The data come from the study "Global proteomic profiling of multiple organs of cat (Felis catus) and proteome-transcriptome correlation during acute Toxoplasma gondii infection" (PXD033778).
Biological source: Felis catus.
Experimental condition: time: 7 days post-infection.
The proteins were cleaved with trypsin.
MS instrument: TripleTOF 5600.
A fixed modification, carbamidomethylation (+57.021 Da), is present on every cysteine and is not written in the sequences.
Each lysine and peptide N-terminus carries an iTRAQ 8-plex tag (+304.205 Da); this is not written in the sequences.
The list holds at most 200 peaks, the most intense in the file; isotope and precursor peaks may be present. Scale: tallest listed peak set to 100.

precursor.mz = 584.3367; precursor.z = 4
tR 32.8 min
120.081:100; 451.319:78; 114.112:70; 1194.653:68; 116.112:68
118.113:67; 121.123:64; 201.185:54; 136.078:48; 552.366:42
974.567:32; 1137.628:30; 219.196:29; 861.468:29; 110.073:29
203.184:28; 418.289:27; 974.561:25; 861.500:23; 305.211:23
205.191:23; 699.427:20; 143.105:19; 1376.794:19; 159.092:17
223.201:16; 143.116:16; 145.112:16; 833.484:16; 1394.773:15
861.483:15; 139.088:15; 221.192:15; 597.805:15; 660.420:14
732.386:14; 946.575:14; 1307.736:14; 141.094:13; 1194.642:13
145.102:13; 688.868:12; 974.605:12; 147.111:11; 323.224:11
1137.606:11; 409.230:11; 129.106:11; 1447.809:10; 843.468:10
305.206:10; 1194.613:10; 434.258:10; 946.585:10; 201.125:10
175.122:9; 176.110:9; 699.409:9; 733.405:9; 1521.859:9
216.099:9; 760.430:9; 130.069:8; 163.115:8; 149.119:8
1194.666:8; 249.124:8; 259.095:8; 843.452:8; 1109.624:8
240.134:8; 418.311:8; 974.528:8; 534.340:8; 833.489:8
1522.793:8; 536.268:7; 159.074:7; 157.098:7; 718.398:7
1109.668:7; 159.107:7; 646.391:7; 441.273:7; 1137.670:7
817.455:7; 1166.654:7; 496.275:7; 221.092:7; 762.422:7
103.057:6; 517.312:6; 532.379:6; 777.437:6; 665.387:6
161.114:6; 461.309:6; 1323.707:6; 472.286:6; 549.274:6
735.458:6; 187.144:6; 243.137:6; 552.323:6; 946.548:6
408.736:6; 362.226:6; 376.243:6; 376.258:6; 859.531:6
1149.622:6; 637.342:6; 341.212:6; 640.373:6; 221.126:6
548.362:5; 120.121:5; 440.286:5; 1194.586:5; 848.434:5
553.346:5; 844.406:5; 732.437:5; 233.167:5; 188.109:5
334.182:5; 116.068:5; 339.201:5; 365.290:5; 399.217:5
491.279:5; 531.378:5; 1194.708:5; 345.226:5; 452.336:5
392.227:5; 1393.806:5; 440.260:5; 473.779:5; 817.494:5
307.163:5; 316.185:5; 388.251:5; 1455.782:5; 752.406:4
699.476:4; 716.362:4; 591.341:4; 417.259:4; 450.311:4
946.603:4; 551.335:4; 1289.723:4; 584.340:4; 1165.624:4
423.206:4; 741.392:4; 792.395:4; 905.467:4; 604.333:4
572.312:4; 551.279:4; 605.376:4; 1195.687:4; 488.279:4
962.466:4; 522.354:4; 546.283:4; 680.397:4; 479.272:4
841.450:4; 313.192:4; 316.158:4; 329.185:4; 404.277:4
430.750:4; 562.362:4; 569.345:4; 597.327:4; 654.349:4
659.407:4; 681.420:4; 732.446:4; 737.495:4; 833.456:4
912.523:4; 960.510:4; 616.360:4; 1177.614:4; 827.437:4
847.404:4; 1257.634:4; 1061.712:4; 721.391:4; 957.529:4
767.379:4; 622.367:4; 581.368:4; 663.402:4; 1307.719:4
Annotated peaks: 114.11 -> tag reporter | 116.11 -> tag reporter | 118.11 -> tag reporter | 120.12 -> tag reporter | 121.12 -> tag reporter | 136.08 -> imm(Y) | 216.10 -> internal-SAG | 305.21 -> whole tag | 341.21 -> y3-H2O++ | 451.32 -> y1 | 461.31 -> b1 | 479.27 -> b6-NH3++ | 552.37 -> y2 | 584.34 -> parent++++ | 646.39 -> b3 | 681.42 -> y3-H2O | 699.43 -> y3 | 732.44 -> a4 | 733.41 -> b11++ | 760.43 -> b4 | 833.49 -> a5 | 843.47 -> b5-H2O | 861.48 -> b5 | 946.58 -> a6 | 957.53 -> b6-NH3 | 974.57 -> b6 | 1137.63 -> b7 | 1166.65 -> a8 | 1177.61 -> b8-NH3 | 1194.65 -> b8 | 1289.72 -> b9-H2O | 1307.74 -> b9 | 1394.77 -> b10 | 1447.81 -> b11-H2O
ID: RANNTLYGLSAGIFTK - 0.99
Modified residues: only the fixed ones
Share of listed intensity explained: 36%
Bonds covered: 13 of 15
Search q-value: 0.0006
Protein: Aldehyde dehydrogenase domain-containing protein (ALDH1A1, A0ABI7Y9T4)
Residues: 420-435
Taxon: Felis catus
Measured neutral mass: 2333.318 Da
Order not fixed by the main ion series: A2-N3, G12-I13